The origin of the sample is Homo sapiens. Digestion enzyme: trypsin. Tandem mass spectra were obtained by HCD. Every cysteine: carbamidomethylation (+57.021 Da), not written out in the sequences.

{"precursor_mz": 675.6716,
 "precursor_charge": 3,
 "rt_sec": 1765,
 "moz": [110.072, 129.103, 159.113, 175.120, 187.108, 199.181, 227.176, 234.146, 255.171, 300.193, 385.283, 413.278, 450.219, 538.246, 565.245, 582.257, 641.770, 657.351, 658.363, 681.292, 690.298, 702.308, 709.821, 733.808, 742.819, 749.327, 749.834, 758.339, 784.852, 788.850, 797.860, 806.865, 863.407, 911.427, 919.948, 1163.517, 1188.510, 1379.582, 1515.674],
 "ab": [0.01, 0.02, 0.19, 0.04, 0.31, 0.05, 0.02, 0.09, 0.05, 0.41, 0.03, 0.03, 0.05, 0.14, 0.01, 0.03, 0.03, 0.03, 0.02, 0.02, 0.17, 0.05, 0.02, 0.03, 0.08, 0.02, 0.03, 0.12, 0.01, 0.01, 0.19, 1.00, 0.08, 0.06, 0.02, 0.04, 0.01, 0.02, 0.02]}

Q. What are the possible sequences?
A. SVLIPPTETNRDHDTDSK
Match confidence: 99%

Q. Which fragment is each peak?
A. 806.865 (y14 2+) | 300.193 (b3) | 187.108 (b2) | 797.860 (y14-H2O 2+) | 159.113 (a2) | 758.339 (y13 2+) | 234.146 (y2) | 863.407 (y15 2+) | 911.427 (y16-NH3 2+) | 450.219 (y4) | 702.308 (y6) | 199.181 (int. LI-CO) | 413.278 (b4) | 385.283 (a4) | 749.834 (y13-H2O 2+ isotope) | 1515.674 (y13) | 919.948 (y16 2+) | 129.103 (y1-H2O) | 227.176 (int. LI) | 749.327 (y13-H2O 2+) | 110.072 (imm(H)) | 565.245 (y5)

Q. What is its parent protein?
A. Serine/threonine-protein phosphatase with EF-hands 1 (PPEF1, O14829), residues 307 to 324.

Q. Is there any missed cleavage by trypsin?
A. n = 1; after R11.